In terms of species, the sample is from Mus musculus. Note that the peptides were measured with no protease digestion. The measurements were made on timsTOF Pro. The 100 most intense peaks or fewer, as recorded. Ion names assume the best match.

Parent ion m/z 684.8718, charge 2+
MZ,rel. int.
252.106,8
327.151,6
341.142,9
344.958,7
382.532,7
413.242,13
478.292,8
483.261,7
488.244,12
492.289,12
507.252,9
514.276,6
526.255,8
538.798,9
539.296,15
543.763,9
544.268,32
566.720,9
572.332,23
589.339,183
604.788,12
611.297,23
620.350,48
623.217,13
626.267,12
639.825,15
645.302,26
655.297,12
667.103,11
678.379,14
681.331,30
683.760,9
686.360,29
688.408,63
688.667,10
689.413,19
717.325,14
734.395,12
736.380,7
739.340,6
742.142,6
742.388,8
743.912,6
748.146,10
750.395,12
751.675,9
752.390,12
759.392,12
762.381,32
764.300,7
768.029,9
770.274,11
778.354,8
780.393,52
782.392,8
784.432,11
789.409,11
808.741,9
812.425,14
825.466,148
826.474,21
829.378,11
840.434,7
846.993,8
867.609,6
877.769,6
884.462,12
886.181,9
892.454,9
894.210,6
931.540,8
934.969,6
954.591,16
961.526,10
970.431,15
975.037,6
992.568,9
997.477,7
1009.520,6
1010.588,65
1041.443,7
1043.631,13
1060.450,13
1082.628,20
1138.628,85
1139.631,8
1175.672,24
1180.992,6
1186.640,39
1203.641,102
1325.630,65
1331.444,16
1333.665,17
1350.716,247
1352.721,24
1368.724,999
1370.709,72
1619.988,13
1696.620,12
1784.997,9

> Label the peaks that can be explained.
492.289: y4+
589.339: y5+ +P
688.408: y6+ +V
825.466: y7+ +H
413.242: y7++
1010.588: y9+ +GK
1138.628: y11+ +GA
620.350: y12++ +T
544.268: b6+
681.331: b7+ +H
780.393: b8+ +V
1203.641: b12+
341.142: b4-H2O+
526.255: b6-H2O+
762.381: b8-H2O+
1186.640: b12-NH3+
1368.724: parent+
689.413: y6+ M+1
826.474: y7+ M+1
1139.631: y11+ M+1

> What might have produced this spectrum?
ETGAGKHVPRAVF 99%